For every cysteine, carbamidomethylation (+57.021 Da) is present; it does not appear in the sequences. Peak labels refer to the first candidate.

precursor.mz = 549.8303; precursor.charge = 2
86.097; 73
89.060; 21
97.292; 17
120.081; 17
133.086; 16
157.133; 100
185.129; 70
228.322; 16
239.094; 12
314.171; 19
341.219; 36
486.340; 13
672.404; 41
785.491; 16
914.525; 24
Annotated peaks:
486.340	y4
672.404	y6 +AD
785.491	y7 +I
914.525	y8 +E
185.129	b2 +AI
314.171	b3 +E
157.133	a2
86.097	imm(L/I)
Top hit: AIEIADLVVR
Confidence in the match: very likely
Mods: none
Formula: C49H87N13O15
Share of listed intensity explained: 73%
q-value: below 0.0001
Protein match: ABC transporter, ATP-binding protein (CCNA_01586, A0A0H3C8C0)
Order taken from the database: A1-I2, A5-D6, L7-R10

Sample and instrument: Organism of origin: Caulobacter vibrioides. Conditions of this sample: strain: NA1000 derivative; material: cells; extract: anti-FLAG co-immunoprecipitation after formaldehyde crosslinking. Enzyme: trypsin. The peptide ions were fragmented by HCD; the mass spectrometer was Q Exactive Plus.